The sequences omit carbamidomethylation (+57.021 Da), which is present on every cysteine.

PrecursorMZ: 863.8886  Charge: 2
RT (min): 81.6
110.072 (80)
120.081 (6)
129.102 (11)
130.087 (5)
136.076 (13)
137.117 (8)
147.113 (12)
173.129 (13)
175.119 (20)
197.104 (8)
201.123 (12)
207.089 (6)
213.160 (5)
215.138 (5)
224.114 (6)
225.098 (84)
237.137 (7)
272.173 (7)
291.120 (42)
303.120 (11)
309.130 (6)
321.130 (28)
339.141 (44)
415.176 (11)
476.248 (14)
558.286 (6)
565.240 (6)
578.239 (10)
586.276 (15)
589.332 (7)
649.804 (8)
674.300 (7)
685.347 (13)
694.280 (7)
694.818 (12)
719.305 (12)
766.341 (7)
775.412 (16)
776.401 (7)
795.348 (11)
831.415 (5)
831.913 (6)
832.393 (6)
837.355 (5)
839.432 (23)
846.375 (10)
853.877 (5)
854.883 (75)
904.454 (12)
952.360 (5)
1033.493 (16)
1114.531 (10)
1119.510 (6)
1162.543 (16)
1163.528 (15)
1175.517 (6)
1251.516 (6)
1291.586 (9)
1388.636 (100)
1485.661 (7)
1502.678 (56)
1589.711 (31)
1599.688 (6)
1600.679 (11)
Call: HSNPEEEEWLTAER
Assignment confidence: firm
Calculated mass: 1725.7594 Da
Share of listed intensity explained: 63%
Bonds covered: 11 of 13
Protein's organism: Homo sapiens
Observed mass: 1725.763 Da
Order taken from the database: T11-E13
Peak annotations: {"175.119": "y1", "476.248": "y4", "589.332": "y5", "775.412": "y6", "904.454": "y7", "1033.493": "y8", "1162.543": "y9", "1291.586": "y10", "1388.636": "y11", "694.818": "y11^2", "1502.678": "y12", "1589.711": "y13", "225.098": "b2", "339.141": "b3", "565.240": "b5", "694.280": "b6", "952.360": "b8", "1485.661": "y12-NH3", "207.089": "b2-H2O", "321.130": "b3-H2O", "197.104": "a2", "854.883": "p-H2O^2", "215.138": "int LT", "110.072": "H immonium"}

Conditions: Sample origin: Homo sapiens. The digesting enzyme was trypsin. Spectra were acquired by HCD fragmentation.